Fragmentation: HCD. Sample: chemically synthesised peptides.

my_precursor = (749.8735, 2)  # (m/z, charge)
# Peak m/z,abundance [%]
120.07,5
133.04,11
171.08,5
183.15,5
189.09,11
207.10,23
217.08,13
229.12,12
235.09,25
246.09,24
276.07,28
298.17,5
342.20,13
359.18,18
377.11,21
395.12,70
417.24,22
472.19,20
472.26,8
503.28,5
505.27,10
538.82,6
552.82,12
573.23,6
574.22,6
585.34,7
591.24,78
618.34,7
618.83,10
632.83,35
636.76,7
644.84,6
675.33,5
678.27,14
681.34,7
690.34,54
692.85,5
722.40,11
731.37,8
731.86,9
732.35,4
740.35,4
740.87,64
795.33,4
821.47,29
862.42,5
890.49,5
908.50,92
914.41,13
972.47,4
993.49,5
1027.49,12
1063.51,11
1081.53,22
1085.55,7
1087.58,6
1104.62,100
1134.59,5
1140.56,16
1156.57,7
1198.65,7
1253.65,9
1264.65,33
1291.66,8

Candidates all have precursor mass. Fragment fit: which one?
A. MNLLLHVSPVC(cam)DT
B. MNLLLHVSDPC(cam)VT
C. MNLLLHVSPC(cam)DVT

The answer is A.

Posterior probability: 99%
Interpreted peaks: [(1104.62, "b10"), (908.50, "b8"), (591.24, "y5"), (395.12, "y3"), (740.87, "p-H2O++"), (690.34, "b12++"), (632.83, "b11++"), (1264.65, "b11"), (821.47, "b7"), (276.07, "int C(cam)D"), (235.09, "y2"), (246.09, "b2"), (377.11, "y3-H2O"), (472.19, "int PVC(cam)D"), (359.18, "b3"), (1140.56, "y10"), (678.27, "y6"), (914.41, "y8"), (217.08, "y2-H2O"), (1027.49, "y9"), (552.82, "b10++"), (722.40, "b6"), (133.04, "Imm-C(cam)"), (1253.65, "y11"), (472.26, "b4"), (585.34, "b5"), (681.34, "b12-H2O++"), (573.23, "y5-H2O"), (890.49, "b8-H2O"), (120.07, "y1"), (503.28, "b9++")]